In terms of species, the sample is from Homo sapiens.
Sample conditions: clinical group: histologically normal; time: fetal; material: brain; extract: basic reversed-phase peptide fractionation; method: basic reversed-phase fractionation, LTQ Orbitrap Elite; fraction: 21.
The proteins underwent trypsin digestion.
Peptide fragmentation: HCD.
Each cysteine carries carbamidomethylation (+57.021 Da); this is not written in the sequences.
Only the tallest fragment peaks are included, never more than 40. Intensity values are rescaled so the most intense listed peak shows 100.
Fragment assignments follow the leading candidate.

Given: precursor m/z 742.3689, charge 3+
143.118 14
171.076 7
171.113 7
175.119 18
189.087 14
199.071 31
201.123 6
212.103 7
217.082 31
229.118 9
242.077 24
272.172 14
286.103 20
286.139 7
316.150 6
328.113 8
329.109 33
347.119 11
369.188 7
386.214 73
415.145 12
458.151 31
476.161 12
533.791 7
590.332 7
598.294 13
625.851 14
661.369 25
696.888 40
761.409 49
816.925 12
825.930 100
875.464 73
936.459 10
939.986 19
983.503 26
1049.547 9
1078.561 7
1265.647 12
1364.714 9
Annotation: 175.119 y1, 189.087 internal ES-CO, 199.071 internal ES-H2O, 201.123 internal EV-CO, 212.103 internal NP, 217.082 internal ES, 229.118 internal EV, 242.077 b2-H2O, 272.172 y2, 316.150 internal SEV, 329.109 b3-H2O, 347.119 b3, 369.188 y3-NH3, 386.214 y3, 458.151 b4-H2O, 476.161 b4, 533.791 y9++, 590.332 y10++, 598.294 y5, 625.851 y11++, 661.369 y12++, 696.888 y13++, 761.409 y14++, 816.925 y15-H2O++, 825.930 y15++, 875.464 y16++, 936.459 y8-NH3, 939.986 y17++, 983.503 y18++, 1049.547 y9-NH3
Leading candidate: (carb)-SESEVEEAAAIIAQRPDNPR, probability 0.99
Theoretical neutral mass: 2224.0720 Da
Backbone bonds with an ion: 14 of 19
Protein match: Drebrin (DBN1, Q16643)
Protein positions: 272-291
Neutral mass: 2224.085 Da
Residues whose order the peaks leave open: S1-E2, I12-R15, P16-D17